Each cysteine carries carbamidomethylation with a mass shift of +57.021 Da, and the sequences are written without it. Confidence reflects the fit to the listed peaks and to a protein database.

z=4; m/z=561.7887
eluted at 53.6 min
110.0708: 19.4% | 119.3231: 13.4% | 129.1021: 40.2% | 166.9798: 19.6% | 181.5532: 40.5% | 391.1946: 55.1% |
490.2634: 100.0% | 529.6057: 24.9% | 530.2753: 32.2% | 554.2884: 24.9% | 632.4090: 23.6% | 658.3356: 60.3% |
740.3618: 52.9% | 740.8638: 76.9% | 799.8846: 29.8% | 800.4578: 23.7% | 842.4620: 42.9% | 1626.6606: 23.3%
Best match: RCILDLAHQWGEFKVSER (prob. 0.90)
Theoretical neutral mass: 2243.1270 Da
Error: -0.6 ppm
Intensity explained: 65%
Bonds covered: 6 of 17
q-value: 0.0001
Species: Homo sapiens
Precursor neutral mass: 2243.126 Da
Peak identities:
110.0708: 19.4% imm H | 119.3231: 13.4% unknown | 129.1021: 40.2% unknown | 166.9798: 19.6% unknown | 181.5532: 40.5% unknown | 391.1946: 55.1% y3 |
490.2634: 100.0% y4 | 529.6057: 24.9% y13 3+ | 530.2753: 32.2% unknown | 554.2884: 24.9% b9 2+ | 632.4090: 23.6% unknown | 658.3356: 60.3% b5 |
740.3618: 52.9% b12 2+ | 740.8638: 76.9% b12 2+ iso1 | 799.8846: 29.8% unknown | 800.4578: 23.7% unknown | 842.4620: 42.9% b7 | 1626.6606: 23.3% unknown

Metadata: The sample derives from Homo sapiens. Sample conditions: strain: HAP1; material: cells; genotype: ADO knockout, transfected with JUNB-FLAG plasmid; health: chronic myelogenous leukemia derived cell line; treatment: non-targeting control siRNA; dose: 25 nM siRNA; medium: IMDM; extract: JUNB-FLAG immunoprecipitation (Flag-Trap), Arg-C digest. The instrument in this experiment was Orbitrap Eclipse; ions were fragmented by HCD.